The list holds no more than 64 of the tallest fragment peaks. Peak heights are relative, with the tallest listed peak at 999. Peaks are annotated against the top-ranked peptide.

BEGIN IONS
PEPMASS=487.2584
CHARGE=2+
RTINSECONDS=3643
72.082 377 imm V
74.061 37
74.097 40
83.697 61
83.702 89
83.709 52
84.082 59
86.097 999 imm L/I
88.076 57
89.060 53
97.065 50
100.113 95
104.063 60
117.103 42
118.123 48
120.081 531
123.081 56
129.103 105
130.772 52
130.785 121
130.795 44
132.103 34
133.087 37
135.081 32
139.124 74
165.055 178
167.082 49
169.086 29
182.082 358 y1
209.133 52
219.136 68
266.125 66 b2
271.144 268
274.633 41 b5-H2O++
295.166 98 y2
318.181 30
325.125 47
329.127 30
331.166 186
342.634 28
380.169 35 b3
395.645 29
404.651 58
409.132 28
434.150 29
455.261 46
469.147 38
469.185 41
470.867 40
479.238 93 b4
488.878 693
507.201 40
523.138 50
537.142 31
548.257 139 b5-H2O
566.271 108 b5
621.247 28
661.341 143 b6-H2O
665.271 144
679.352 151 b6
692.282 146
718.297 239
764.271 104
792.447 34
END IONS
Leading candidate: HQNVSILY, probability 99%
Modified residues: none
Formula: C44H68N12O13
Theoretical neutral mass: 972.5029 Da
Explained intensity: 36%
Cleavages seen: 6 of 7
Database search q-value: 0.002
Species: Homo sapiens
Residues whose order the peaks leave open: H1-Q2

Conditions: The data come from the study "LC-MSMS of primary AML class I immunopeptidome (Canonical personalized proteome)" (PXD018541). Species sampled: Homo sapiens. Sample details: material: leukemic blasts; clinical group: acute myeloid leukemia; extract: MHC class I peptides. These are peptides measured without any protease digest. The peptides were measured on Q Exactive HF.